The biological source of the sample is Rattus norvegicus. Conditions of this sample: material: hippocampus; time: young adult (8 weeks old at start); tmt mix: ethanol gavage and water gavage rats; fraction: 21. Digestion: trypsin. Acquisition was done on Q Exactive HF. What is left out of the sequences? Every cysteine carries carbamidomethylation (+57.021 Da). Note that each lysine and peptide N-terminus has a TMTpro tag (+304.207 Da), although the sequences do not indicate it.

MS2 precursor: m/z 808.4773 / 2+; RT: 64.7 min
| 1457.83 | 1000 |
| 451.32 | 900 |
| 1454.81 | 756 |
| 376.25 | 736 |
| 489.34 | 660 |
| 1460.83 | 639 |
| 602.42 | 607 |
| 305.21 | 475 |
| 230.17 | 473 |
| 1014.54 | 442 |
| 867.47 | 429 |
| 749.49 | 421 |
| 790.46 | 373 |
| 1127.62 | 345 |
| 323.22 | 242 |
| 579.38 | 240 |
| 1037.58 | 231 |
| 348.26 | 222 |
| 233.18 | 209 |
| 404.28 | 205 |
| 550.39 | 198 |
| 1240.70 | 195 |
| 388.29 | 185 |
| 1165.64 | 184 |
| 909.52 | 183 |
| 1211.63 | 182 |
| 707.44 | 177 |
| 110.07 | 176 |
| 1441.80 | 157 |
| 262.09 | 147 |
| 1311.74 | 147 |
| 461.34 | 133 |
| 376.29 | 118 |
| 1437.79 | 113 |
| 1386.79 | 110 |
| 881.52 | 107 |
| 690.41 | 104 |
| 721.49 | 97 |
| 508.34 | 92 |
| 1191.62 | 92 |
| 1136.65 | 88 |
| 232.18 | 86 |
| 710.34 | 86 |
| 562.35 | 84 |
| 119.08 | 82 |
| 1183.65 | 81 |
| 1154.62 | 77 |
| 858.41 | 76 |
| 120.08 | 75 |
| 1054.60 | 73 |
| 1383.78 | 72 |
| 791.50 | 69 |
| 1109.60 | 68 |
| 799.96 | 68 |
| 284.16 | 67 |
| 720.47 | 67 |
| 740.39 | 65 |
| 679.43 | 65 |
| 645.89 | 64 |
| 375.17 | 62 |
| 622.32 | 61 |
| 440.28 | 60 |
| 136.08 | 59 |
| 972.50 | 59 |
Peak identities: 451.32 (y1), 376.25 (b1), 489.34 (b2), 602.42 (b3), 305.21 (whole tag), 1014.54 (y5), 867.47 (y4), 749.49 (b4), 1127.62 (y6), 579.38 (y2), 1037.58 (b6), 348.26 (a1), 1240.70 (y7), 1165.64 (b7), 909.52 (b5), 707.44 (y3), 461.34 (a2), 881.52 (a5), 690.41 (y3-17), 721.49 (a4), 562.35 (y2-17), 120.08 (F immonium), 799.96 (precursor-17(2+))
Peptide: AILFCQQK
P(correct): 0.99
Modified residues: only the fixed ones
Precursor error: -0.8 ppm
Explained intensity: 50%
Cleavages seen: 7 of 7
From protein: tRNA N6-adenosine threonylcarbamoyltransferase, mitochondrial (Osgepl1, Q4V7F3)
Organism: Rattus norvegicus
Precursor neutral mass: 1614.940 Da
Order taken from the database: none